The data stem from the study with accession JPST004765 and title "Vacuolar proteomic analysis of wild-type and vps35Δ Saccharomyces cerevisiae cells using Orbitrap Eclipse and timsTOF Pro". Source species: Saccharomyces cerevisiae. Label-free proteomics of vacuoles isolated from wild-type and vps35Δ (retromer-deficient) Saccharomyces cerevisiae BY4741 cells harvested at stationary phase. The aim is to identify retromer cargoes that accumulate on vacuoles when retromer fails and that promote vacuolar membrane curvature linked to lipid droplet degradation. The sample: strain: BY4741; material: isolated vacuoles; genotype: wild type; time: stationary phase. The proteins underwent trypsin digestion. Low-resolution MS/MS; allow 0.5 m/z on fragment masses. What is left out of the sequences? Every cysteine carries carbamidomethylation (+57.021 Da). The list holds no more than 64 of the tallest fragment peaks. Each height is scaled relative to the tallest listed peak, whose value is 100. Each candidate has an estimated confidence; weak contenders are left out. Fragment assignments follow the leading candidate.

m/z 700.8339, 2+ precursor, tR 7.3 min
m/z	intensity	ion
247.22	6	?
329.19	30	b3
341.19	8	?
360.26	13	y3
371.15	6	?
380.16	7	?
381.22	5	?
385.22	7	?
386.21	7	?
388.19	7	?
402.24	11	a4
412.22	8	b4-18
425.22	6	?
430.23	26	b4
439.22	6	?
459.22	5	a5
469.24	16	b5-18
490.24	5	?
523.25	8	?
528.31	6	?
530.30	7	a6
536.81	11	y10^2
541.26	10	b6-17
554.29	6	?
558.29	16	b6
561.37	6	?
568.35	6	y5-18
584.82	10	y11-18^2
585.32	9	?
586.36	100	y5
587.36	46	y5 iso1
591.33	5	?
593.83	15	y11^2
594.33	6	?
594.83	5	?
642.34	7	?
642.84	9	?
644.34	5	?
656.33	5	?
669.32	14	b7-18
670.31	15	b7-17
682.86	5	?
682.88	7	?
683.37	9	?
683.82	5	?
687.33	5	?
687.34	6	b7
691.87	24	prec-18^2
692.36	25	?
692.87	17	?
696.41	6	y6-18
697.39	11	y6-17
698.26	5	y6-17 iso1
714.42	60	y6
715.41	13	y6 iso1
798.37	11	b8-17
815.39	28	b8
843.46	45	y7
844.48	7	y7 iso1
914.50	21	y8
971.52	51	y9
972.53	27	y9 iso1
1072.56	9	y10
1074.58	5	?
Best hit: VDNTGAEQPENVK
Probability correct: 0.99
Next best: none found
Modifications: none | Calculated monoisotopic mass: 1399.6579 Da | Precursor error: -3.3 ppm | Intensity explained: 75% | Cleavages seen: 8 of 12 | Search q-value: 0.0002 | Source protein: Importin subunit beta-1 (KAP95, Q06142) | Residues: 140-152 | Precursor neutral mass: 1399.653 Da